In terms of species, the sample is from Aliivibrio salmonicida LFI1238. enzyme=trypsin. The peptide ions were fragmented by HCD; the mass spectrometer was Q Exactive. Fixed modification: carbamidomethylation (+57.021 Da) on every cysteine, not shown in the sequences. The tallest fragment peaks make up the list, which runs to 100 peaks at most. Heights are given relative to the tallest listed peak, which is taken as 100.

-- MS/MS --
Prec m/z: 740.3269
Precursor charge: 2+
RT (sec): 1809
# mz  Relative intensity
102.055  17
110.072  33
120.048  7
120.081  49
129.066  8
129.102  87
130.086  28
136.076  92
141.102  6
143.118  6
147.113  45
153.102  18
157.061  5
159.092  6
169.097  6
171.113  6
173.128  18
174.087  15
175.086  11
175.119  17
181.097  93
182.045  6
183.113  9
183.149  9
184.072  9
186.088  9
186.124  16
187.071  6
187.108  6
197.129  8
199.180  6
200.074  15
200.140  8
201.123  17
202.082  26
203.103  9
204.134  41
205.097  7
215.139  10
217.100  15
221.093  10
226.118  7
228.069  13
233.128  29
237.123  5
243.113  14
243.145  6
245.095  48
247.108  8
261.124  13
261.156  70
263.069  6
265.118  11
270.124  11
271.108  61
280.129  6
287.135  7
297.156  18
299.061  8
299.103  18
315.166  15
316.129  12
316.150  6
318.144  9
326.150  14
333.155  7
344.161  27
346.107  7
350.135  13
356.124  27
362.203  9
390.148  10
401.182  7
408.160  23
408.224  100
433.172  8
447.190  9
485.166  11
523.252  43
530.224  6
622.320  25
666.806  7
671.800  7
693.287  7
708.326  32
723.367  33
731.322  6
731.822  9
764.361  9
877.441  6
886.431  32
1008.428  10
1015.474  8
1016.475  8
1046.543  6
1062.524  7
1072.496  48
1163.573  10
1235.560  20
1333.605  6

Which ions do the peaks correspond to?
* 147.113 = y1+
* 204.134 = y2+
* 261.156 = y3+
* 408.224 = y4+
* 523.252 = y5+
* 622.320 = y6+
* 723.367 = y7+
* 886.431 = y8+
* 1015.474 = y9+
* 1072.496 = y10+
* 1235.560 = y11+
* 666.806 = y12++
* 245.095 = b2+
* 408.160 = b3+
* 129.102 = y1-H2O+
* 130.086 = y1-NH3+
* 186.124 = y2-H2O+
* 187.108 = y2-NH3+
* 243.145 = y3-H2O+
* 181.097 = b2-CH4SO+
* 344.161 = b3-CH4SO+
* 390.148 = b3-H2O+
* 401.182 = b4-CH4SO+
* 530.224 = b5-CH4SO+
* 693.287 = b6-CH4SO+
* 1008.428 = b9-CH4SO+
* 120.048 = a1+
* 217.100 = a2+
* 708.326 = p-CH4SO++
* 731.322 = p-H2O++
* 173.128 = int TV-CO
* 183.113 = int TV-H2O
* 187.071 = int GE
* 201.123 = int TV
* 205.097 = int FG
* 221.093 = int YG
* 233.128 = int PY-CO
* 237.123 = int YT-CO
* 247.108 = int YT-H2O
* 261.124 = int PY
* 265.118 = int YT
* 316.150 = int TVD
* 318.144 = int PYG
* 350.135 = int YGE
* 447.190 = int PYGE
* 102.055 = imm E
* 120.081 = imm F
* 136.076 = imm Y
* 731.822 = p-H2O++ M+1
* 1016.475 = y9+ M+1

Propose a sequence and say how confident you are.
M(ox)PYGEYTVDFGGK
P(correct): 99%
Could also be: none in contention
Likely co-fragmented peptide: NSITGQIECLTNK/2 at m/z 739.37, with b2+ 202.082, b3+ 315.166, y3+ 362.203, y6+ 764.361, y7+ 877.441, y9+ 1062.524, y10+ 1163.573